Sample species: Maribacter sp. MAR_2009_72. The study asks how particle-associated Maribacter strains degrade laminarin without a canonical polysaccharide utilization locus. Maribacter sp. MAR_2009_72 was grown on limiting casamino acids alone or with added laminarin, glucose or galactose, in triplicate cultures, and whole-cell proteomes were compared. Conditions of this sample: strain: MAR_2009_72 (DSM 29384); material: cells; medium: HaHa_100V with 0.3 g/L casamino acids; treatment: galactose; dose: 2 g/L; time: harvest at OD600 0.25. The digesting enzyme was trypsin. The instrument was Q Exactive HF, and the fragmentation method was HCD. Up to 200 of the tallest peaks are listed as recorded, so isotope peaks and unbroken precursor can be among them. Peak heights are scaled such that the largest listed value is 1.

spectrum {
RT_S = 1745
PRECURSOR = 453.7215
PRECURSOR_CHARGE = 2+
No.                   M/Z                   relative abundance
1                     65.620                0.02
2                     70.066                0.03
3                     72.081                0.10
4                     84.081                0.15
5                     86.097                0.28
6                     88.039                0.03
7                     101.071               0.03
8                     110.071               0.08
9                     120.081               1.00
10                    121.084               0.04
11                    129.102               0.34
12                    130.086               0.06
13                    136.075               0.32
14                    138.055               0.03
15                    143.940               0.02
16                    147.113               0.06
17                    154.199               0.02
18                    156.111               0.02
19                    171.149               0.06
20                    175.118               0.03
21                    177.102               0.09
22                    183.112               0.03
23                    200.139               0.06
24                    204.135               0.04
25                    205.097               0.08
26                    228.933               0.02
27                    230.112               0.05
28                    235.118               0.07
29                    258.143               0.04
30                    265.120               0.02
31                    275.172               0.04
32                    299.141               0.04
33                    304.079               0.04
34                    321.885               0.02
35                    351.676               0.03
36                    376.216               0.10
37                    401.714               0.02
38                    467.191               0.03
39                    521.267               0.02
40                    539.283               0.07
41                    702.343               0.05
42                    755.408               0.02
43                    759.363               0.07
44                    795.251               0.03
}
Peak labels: 120.08 is imm(F), 129.10 is y1-18, 136.08 is imm(Y), 84.08 is imm(K-17), 376.22 is y3, 177.10 is a2, 205.10 is b2, 759.36 is y6, 539.28 is y4, 147.11 is y1, 130.09 is y1-17, 230.11 is internal TQ, 702.34 is y5, 258.14 is y2-17, 275.17 is y2, 121.08 is imm(F) isotope, 101.07 is imm(Q), 351.68 is y5^2, 265.12 is internal YT, 521.27 is y4-18
Sequence: FGYYTQK (99%)
PTMs: none | Calculated mass: 905.4283 Da | Mass error: +0.1 ppm | Intensity explained: 70% | Bond coverage: 6 of 6 | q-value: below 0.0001